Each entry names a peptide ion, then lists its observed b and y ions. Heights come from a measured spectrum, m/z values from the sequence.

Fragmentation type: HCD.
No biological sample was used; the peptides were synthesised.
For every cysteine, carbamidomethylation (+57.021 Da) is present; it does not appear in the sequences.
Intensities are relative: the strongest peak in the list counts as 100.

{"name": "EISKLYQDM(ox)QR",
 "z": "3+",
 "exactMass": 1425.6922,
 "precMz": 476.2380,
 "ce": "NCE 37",
 "mz": [175.1190, 243.1339, 303.1775, 330.1660, 450.2129, 458.2609, 565.2399, 693.2985, 856.3618, 969.4459],
 "abundance": [100.0, 12.3, 60.1, 27.7, 55.0, 12.2, 96.2, 37.1, 71.3, 44.9],
 "ann": ["y1", "b2", "y2", "b3", "y3", "b4", "y4", "y5", "y6", "y7"]}

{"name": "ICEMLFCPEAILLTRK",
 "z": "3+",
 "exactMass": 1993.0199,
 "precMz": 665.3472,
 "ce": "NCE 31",
 "mz": [147.1128, 259.1765, 274.1220, 303.2139, 315.7185, 372.2605, 403.1646, 404.2616, 407.7791, 472.3004, 517.3456, 520.8268, 534.2051, 600.8421, 630.4297, 647.2891, 674.3763, 730.9183, 743.5138, 794.3575, 796.4386, 814.5509, 860.9598, 940.9752, 943.5935, 954.3882, 1040.6462, 1180.4835, 1200.6769, 1251.5206, 1347.7454, 1364.6047, 1460.8293, 1591.8699],
 "abundance": [2.2, 0.5, 48.2, 4.3, 3.0, 3.1, 27.1, 14.3, 2.4, 1.4, 25.3, 42.0, 27.3, 42.7, 45.0, 12.3, 36.2, 29.1, 24.7, 8.4, 34.5, 25.2, 43.2, 29.3, 8.3, 4.6, 100.0, 1.0, 27.4, 2.3, 15.8, 0.8, 3.7, 0.8],
 "ann": ["y1", "y4(2+)", "b2", "y2", "y5(2+)", "y6(2+)", "b3", "y3", "y7(2+)", "y8(2+)", "y4", "y9(2+)", "b4", "y10(2+)", "y5", "b5", "y11(2+)", "y12(2+)", "y6", "b6", "y13(2+)", "y7", "y14(2+)", "y15(2+)", "y8", "b7", "y9", "b9", "y10", "b10", "y11", "b11", "y12", "y13"]}

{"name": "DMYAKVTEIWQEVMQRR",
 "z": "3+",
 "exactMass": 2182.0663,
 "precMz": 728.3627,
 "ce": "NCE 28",
 "mz": [175.1190, 247.0747, 345.1974, 410.1380, 481.1751, 566.7877, 609.2701, 623.3297, 687.8510, 689.3875, 708.3385, 738.3748, 787.9090, 851.9565, 887.4750, 969.0067, 1004.9846, 1051.5128],
 "abundance": [13.0, 33.8, 4.1, 37.3, 14.5, 4.0, 2.2, 15.4, 9.1, 3.1, 11.3, 60.5, 100.0, 78.2, 96.3, 57.1, 2.4, 3.2],
 "ann": ["y1", "b2", "y5(2+)", "b3", "b4", "y8(2+)", "b5", "y9(2+)", "y10(2+)", "y5", "b6", "y11(2+)", "y12(2+)", "y13(2+)", "y14(2+)", "y15(2+)", "b16(2+)", "b9"]}